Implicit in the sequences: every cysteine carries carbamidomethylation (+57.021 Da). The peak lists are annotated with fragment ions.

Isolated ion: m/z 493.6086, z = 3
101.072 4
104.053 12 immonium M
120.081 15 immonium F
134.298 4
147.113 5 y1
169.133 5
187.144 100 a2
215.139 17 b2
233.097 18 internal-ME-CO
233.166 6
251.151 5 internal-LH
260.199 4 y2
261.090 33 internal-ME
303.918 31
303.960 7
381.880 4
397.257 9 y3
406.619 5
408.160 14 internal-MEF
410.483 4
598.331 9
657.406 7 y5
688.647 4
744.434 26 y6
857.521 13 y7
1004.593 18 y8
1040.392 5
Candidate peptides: {"TIMEFLSFLHLK": 0.99}
Calculated mass: 1477.8003 Da
Mass error: +2.5 ppm
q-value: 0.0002
Protein: Galanin peptides (Gal, P47212)
Residues: 90-101
Stretches of unproven order: T1-I2, M3-E4, F8-L9

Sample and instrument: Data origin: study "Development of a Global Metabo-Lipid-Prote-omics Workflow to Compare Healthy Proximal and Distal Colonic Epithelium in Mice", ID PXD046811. The sample under study is from Mus musculus. Conditions of this sample: genotype: wild type; health: healthy. The proteins had been digested by trypsin. MS2 spectra: HCD, acquired on Q Exactive HF-X.